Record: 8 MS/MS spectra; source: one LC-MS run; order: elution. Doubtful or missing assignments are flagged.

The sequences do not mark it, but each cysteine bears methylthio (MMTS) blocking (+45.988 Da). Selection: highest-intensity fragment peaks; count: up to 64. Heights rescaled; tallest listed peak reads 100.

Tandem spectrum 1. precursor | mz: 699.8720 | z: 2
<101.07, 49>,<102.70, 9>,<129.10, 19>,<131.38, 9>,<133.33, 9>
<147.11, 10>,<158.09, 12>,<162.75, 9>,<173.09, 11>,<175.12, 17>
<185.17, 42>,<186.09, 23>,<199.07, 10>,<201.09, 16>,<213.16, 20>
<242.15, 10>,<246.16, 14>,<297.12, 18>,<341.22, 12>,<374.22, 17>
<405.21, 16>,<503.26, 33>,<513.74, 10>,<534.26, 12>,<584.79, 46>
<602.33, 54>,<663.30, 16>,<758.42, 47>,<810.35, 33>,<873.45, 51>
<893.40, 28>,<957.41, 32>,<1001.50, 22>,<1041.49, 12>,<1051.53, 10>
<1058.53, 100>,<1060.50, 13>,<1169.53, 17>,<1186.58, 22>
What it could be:
1. VLQGQDGVVEQAR [99%]
Peak identities:
1058.53: y10+
602.33: y5+
873.45: y8+
101.07: Q immonium
758.42: y7+
584.79: y11-H2O++
185.17: a2+
503.26: y4+
186.09: int. QG
1001.50: y9+
1186.58: y11+
213.16: b2+
175.12: y1+
374.22: y3+
246.16: y2+
158.09: y1-NH3+
341.22: b3+
1041.49: y10-NH3+
242.15: int. LQ

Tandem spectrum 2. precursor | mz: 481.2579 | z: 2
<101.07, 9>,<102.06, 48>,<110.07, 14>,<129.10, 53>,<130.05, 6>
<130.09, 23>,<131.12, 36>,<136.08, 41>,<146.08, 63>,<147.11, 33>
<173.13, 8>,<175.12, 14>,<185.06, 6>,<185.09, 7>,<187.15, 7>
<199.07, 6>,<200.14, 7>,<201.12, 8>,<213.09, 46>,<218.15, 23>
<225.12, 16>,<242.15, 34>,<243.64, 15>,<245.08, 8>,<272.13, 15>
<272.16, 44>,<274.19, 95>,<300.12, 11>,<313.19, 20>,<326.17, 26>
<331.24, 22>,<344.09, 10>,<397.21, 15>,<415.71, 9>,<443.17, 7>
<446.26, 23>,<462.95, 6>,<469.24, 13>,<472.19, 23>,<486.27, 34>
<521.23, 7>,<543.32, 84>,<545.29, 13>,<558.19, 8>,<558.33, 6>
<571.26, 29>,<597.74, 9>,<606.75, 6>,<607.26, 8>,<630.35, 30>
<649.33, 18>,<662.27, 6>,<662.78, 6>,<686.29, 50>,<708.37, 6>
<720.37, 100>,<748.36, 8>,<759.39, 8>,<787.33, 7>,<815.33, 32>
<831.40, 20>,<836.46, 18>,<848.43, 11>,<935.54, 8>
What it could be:
1. IQAYPDVR [99%]
Peak identities:
720.37: y6+
274.19: y2+
136.08: Y immonium
486.27: y4+
242.15: b2+
831.40: y7-NH3+
313.19: b3+
649.33: y5+
225.12: b2-NH3+
243.64: y4++
175.12: y1+
469.24: y4-NH3+
848.43: y7+
101.07: Q immonium
415.71: y7-H2O++

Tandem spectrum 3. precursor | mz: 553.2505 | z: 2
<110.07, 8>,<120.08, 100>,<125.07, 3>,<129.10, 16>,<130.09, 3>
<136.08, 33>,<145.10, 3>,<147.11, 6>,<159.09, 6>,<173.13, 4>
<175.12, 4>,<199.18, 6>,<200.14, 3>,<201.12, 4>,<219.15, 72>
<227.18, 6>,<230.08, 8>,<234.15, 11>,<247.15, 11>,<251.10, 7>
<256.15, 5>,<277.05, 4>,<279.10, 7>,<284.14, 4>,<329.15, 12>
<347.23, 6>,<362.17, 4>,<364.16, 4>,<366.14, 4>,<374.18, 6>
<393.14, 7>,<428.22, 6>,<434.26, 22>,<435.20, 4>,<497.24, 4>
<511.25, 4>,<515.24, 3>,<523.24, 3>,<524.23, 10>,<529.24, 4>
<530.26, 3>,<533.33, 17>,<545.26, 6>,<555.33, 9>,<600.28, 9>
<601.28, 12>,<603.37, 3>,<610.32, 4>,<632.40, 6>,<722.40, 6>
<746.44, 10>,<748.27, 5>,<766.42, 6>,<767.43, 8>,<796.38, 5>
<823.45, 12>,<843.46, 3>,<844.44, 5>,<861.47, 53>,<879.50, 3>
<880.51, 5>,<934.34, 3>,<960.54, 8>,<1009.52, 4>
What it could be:
1. YDNIPEHAF [50%]
Peak identities:
120.08: F immonium
136.08: Y immonium
600.28: y5+
110.07: H immonium
279.10: b2+
251.10: a2+
393.14: b3+
374.18: y3+
364.16: int. PEH
435.20: b7++

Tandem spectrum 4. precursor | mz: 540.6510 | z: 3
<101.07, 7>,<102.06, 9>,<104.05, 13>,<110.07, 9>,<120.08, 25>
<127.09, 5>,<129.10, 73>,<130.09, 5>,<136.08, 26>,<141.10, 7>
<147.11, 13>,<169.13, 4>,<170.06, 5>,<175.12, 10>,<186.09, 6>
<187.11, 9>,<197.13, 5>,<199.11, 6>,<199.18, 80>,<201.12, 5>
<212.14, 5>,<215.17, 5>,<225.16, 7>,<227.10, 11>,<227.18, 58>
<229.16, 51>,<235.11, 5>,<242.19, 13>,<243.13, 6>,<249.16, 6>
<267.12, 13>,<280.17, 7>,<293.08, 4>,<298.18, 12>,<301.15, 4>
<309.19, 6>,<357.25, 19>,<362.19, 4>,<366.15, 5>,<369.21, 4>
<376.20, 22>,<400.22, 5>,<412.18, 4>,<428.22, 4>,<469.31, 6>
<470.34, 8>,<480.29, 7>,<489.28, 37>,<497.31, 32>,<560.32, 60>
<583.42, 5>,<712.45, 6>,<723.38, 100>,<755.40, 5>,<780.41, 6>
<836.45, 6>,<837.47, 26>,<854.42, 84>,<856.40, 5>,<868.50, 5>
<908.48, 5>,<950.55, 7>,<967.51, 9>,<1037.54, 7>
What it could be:
1. KAPSLPEGQEIIKPL [90%]
Peak identities:
229.16: y2+
497.31: b5+
357.25: y3+
102.06: E immonium
470.34: y4+
480.29: b5-NH3+
1037.54: b10+
280.17: b3-NH3+
101.07: Q immonium
249.16: b5++
583.42: y5+

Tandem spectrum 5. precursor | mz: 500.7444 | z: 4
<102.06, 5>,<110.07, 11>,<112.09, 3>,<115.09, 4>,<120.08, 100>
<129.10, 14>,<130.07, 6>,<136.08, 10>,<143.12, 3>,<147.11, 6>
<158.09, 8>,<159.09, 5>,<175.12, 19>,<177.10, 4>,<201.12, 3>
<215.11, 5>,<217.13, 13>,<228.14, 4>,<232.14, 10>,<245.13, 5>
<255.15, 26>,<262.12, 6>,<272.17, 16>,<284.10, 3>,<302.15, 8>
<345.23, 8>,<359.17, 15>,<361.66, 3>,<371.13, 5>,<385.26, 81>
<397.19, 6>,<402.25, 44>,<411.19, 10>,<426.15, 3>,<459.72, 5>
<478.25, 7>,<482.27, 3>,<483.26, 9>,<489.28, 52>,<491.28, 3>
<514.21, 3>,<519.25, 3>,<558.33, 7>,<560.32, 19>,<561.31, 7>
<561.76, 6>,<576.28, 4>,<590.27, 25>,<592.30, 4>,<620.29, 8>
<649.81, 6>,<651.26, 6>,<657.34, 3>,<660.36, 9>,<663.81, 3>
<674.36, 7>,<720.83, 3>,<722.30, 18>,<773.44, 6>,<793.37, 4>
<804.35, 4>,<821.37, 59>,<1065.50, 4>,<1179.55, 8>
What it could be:
1. NDFHHAVPFGGFNASGLGR [99%]
Peak identities:
120.08: F immonium
821.37: b7+
489.28: y5+
402.25: y4+
590.27: b11++
175.12: y1+
560.32: y6+
722.30: b6+
359.17: int. PFGG
110.07: H immonium
232.14: y2+
411.19: b7++
1179.55: b11+
345.23: y3+
158.09: y1-NH3+
302.15: int. PFG
620.29: int. PFGGFN
674.36: y7+
262.12: int. FN
651.26: b5+
561.76: b10++
215.11: y2-NH3+
459.72: b8++
804.35: b7-NH3+
228.14: int. GLG
793.37: a7+
1065.50: b9+
663.81: b12++
720.83: b13++
361.66: b6++
514.21: b4+
657.34: y7-NH3+
112.09: R-NH3 immonium

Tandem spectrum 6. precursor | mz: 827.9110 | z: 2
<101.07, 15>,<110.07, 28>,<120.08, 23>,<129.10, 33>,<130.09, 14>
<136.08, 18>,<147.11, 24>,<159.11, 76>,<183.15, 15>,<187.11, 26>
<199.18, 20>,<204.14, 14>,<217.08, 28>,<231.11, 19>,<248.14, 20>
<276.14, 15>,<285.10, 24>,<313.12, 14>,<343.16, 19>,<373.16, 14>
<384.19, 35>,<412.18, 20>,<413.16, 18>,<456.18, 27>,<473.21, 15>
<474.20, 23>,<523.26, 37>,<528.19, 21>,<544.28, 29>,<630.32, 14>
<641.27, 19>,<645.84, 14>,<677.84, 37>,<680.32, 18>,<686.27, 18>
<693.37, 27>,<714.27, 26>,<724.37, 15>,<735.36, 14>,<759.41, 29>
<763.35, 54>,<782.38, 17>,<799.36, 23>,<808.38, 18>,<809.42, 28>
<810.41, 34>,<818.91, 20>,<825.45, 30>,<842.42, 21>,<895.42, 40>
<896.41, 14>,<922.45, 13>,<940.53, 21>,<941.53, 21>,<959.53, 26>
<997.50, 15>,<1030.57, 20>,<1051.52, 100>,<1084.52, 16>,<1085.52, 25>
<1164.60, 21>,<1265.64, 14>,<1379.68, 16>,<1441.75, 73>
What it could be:
1. QFNTIGVSDGISMGTK [98%]
Peak identities:
1051.52: y11+
895.42: y9+
523.26: y5+
129.10: y1-H2O+
693.37: y7+
147.11: y1+
474.20: b4-NH3+
120.08: F immonium
1164.60: y12+
248.14: a2+
818.91: parent-H2O++
808.38: y8+
1379.68: y14+
473.21: b4-H2O+
276.14: b2+
101.07: a1+
1265.64: y13+
130.09: y1-NH3+

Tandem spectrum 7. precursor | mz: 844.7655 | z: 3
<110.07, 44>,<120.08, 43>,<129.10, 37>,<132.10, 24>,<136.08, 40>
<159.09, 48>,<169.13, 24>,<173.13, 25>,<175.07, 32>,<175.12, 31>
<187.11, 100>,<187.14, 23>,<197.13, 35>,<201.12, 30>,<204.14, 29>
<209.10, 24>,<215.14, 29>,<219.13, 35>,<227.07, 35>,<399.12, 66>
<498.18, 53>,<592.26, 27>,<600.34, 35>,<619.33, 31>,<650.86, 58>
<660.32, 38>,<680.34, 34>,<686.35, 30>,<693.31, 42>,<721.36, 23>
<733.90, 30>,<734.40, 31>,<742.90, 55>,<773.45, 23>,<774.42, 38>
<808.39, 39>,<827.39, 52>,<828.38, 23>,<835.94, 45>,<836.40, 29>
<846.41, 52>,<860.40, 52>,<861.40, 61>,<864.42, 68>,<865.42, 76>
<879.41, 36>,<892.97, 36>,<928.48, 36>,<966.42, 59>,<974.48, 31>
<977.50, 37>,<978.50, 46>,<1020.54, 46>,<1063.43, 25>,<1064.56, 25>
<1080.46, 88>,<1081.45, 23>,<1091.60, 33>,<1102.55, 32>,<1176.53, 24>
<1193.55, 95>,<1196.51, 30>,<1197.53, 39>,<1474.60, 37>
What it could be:
1. HATRPPLPTLDTPSWNANSAVSSI [90%]
Peak identities:
650.86: b12++
742.90: b14++
159.09: W immonium
835.94: b15++
110.07: H immonium
660.32: y7-NH3+
928.48: b17++
892.97: b16++
219.13: y2+
600.34: b11++
734.40: b14-NH3++
733.90: b14-H2O++
201.12: y2-H2O+
209.10: b2+
132.10: y1+
773.45: b7+

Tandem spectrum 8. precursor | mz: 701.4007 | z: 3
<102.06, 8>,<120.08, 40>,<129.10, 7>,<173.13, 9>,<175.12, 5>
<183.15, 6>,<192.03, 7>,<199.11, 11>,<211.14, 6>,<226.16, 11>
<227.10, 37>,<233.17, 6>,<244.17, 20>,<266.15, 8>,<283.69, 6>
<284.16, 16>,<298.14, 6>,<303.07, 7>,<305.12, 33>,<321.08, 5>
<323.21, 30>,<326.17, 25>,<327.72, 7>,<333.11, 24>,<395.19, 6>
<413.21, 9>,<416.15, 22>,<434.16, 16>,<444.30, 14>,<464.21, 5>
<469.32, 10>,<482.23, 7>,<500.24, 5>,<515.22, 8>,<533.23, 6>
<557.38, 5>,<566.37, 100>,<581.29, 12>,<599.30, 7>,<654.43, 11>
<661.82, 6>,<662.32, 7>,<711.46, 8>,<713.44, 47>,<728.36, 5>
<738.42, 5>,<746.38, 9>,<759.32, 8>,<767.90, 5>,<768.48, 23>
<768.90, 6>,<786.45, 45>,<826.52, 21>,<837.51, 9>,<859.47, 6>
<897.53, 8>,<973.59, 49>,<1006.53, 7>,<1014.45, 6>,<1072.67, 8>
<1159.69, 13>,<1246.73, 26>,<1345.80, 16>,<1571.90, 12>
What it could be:
1. GFLIGHIVPEAAEGGPIGLVR [90%]
Peak identities:
120.08: F immonium
768.48: y8+
444.30: y4+
654.43: y6+
837.51: b8+
102.06: E immonium
711.46: y7+
897.53: y9+
327.72: y6++
175.12: y1+
557.38: y5+

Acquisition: Sample organism: Saccharomyces cerevisiae. Conditions of this sample: material: mitochondria; method: Orbitrap Exploris 480, DDA positive mode. Digestion protease: trypsin.